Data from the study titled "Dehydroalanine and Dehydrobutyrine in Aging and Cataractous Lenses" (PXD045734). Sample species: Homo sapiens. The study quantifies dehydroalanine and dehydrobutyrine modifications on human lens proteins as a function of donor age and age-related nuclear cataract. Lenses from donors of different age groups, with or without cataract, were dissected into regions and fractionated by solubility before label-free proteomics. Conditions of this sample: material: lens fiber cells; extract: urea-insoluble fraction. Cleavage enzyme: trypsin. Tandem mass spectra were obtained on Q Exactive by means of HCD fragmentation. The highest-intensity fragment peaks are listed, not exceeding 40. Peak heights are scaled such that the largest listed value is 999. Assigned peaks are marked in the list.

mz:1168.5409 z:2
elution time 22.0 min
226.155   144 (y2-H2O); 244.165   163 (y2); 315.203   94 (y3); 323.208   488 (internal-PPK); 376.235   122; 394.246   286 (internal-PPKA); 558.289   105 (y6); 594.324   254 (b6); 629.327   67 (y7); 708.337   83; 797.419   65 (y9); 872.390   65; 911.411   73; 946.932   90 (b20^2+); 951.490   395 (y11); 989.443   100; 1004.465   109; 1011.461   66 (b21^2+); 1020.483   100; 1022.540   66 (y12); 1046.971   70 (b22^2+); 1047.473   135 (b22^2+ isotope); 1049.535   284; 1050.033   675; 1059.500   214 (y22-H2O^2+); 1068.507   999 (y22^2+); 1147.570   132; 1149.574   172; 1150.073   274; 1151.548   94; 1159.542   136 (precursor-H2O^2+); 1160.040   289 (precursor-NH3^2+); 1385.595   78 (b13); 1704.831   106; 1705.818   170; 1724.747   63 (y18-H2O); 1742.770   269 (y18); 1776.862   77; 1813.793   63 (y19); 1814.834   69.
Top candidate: AEPPKAPEQEQAAPGPAAGGEAPK, carrying a calcium ion in place of two protons (+37.947 Da) at an undetermined site (prob. 40%); anything else (prob. 60%)